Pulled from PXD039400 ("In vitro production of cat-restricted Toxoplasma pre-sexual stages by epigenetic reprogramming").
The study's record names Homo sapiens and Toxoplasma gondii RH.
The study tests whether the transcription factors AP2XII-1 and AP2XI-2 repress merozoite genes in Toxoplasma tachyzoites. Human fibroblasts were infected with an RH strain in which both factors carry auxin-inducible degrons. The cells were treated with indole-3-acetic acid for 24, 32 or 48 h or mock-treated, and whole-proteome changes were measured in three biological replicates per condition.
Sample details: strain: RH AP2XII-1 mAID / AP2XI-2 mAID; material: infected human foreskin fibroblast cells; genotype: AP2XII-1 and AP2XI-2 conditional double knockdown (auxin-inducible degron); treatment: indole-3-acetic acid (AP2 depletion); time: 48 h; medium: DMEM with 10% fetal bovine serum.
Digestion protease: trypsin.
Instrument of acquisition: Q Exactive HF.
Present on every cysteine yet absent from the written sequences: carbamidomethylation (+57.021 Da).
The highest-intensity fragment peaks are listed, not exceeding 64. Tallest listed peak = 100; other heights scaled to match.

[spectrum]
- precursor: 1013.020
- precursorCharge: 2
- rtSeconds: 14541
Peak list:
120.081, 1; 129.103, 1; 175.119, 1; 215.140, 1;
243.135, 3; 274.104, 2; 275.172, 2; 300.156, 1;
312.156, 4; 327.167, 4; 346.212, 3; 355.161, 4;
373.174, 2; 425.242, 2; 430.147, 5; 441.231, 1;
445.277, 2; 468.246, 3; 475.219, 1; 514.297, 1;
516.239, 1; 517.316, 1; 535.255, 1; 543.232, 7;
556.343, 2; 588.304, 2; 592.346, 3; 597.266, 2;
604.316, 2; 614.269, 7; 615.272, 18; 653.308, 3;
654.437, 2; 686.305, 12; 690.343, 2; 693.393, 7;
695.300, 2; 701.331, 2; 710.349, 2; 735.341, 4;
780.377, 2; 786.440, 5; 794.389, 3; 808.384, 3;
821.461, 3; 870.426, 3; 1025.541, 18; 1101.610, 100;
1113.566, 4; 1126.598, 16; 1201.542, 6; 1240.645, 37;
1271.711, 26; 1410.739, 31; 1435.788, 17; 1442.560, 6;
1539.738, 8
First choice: ESGVLEGINTGFQTFVAGAK (99%)
Mods: none
Formula: C90H141N23O30
Theoretical neutral mass: 2024.0215 Da
Intensity explained: 33%
Bond coverage: 12 of 19
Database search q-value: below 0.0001
From protein: ARF1-directed GTPase-activating protein,putative (BN1205_066390, B9PME2)
Position in protein: 353-372
Taxon: Toxoplasma gondii
Neutral mass: 2024.025 Da
Marked peaks: Imm-F 120.081, y1-H2O 129.103, b3 274.104, y3 275.172, internal LEG 300.156, y4 346.212, b4-H2O 355.161, b4 373.174, y5 445.277, b5-H2O 468.246, y6 592.346, y7 693.393, y8 821.461, y10 1025.541, y11 1126.598, y12 1240.645, y14 1410.739